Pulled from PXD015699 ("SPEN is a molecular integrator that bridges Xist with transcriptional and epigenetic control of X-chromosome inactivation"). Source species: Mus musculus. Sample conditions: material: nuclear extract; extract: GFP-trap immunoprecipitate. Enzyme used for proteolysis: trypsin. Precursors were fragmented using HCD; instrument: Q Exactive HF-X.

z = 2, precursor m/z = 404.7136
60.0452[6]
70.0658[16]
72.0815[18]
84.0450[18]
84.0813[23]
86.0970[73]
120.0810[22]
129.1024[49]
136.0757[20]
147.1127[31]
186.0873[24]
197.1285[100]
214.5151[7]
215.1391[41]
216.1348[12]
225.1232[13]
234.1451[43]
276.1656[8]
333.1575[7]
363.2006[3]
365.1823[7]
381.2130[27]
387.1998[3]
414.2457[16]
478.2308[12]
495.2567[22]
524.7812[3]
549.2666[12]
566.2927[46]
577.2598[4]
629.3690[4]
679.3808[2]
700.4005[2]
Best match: ELANFSK
Confidence in the match: firm
Mods: none
Molecular formula: C36H57N9O12
Monoisotopic mass: 807.4127 Da
Explained intensity: 70%
Bonds covered: 6 of 6
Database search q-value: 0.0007
Taxon: Mus musculus
Measured neutral mass: 807.413 Da
Order not fixed by the main ion series: none
Interpreted peaks: 60.0452 immonium S | 84.0450 immonium E-H2O | 84.0813 immonium K-NH3 | 86.0970 immonium L/I | 120.0810 immonium F | 129.1024 y1-H2O+ | 147.1127 y1+ | 186.0873 AN internal | 215.1391 a2+ | 216.1348 y2-H2O+ | 225.1232 b2-H2O+ | 234.1451 y2+ | 333.1575 ANF internal | 363.2006 y3-H2O+ | 381.2130 y3+ | 478.2308 y4-NH3+ | 495.2567 y4+ | 549.2666 y5-NH3+ | 566.2927 y5+ | 679.3808 y6+